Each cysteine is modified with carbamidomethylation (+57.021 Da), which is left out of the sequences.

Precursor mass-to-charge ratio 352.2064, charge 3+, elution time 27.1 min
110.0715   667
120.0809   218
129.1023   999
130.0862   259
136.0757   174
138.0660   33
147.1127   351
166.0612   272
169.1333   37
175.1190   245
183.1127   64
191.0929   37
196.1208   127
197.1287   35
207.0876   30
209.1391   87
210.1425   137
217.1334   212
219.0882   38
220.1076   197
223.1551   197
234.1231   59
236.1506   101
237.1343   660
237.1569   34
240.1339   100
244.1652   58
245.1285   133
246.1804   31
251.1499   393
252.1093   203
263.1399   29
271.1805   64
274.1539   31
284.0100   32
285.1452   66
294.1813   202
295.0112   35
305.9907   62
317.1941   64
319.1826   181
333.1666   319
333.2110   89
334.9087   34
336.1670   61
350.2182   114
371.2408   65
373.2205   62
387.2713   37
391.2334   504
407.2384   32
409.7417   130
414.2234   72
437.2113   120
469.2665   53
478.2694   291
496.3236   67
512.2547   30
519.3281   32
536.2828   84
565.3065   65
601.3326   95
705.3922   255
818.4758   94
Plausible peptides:
- VHLGEKPFK - moderate
- VHIGEKPFK - very low
Neutral mass: 1053.597 Da
What each peak is (best match): 110.07 is immonium H, 120.08 is immonium F, 129.10 is y1-H2O+, 130.09 is y1-NH3+, 147.11 is y1+, 196.12 is y3++, 209.14 is a2+, 217.13 is internal PF-CO, 223.16 is internal HL-CO, 237.13 is b2+, 245.13 is internal PF, 251.15 is internal HL, 294.18 is y2+, 319.18 is y8+++, 350.22 is b3+, 373.22 is y3-H2O+, 391.23 is y3+, 407.24 is b4+, 409.74 is y7++, 437.21 is internal HLGE, 469.27 is y8-H2O++, 478.27 is y8++, 519.33 is y4+, 536.28 is b5+, 705.39 is y6+, 818.48 is y7+

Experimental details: Sample species: Homo sapiens. Enzymatic digestion was performed using trypsin. Fragmented using HCD.